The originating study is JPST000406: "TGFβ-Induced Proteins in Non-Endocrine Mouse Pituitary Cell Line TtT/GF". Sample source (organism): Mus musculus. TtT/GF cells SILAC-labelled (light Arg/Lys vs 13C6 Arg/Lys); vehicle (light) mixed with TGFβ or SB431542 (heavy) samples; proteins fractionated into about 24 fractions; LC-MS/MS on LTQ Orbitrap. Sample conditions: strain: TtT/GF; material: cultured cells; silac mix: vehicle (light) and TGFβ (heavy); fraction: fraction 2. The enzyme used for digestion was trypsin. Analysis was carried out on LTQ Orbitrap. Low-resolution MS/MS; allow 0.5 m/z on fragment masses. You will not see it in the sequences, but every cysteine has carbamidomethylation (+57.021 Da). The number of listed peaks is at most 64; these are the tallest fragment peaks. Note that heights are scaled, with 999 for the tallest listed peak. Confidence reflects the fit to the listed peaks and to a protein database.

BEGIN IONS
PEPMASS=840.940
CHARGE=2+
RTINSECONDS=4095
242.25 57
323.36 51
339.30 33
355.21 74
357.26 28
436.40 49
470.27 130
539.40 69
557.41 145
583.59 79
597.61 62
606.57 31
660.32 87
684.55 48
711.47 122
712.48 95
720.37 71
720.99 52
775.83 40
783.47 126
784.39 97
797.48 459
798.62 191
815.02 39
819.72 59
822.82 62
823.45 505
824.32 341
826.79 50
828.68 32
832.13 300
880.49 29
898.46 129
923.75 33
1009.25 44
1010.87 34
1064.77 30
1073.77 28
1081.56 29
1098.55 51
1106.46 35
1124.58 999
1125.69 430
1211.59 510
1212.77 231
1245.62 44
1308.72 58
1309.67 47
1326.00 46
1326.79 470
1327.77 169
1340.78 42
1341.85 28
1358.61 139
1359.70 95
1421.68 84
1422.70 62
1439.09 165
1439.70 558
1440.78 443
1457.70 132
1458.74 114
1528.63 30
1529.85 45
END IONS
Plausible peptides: {"LQLDSPEDAEFIVAK(+6)": "confident, 99%"}
Modifications: a heavy SILAC label on K15 | Chemical formula: C69[13C]6H119N17O26 | Intensity explained: 69% | Bonds covered: 11 of 14 | From protein: 26S proteasome non-ATPase regulatory subunit 3 (Psmd3, P14685) | Residues: 422-436 | Taxon: Mus musculus | Residues whose order the peaks leave open: L1-Q2, P6-D8
Interpreted peaks: {"242.25": "b2", "323.36": "y3", "355.21": "b3", "436.40": "y4", "470.27": "b4", "539.40": "b5-H2O", "557.41": "b5", "583.59": "y5", "711.47": "y13-H2O++", "712.48": "y6", "720.37": "y13++", "783.47": "y7", "832.13": "prec-H2O++", "898.46": "y8 or b8", "1081.56": "b10-NH3", "1098.55": "b10", "1124.58": "y10", "1125.69": "y10 iso1", "1211.59": "y11", "1212.77": "y11 iso1", "1245.62": "b11", "1308.72": "y12-H2O", "1326.79": "y12", "1327.77": "y12 iso1", "1340.78": "b12-H2O", "1341.85": "b12-H2O iso1", "1358.61": "b12", "1359.70": "b12 iso1", "1421.68": "y13-H2O", "1439.70": "y13", "1440.78": "y13 iso1", "1457.70": "b13", "1458.74": "b13 iso1", "1528.63": "b14"}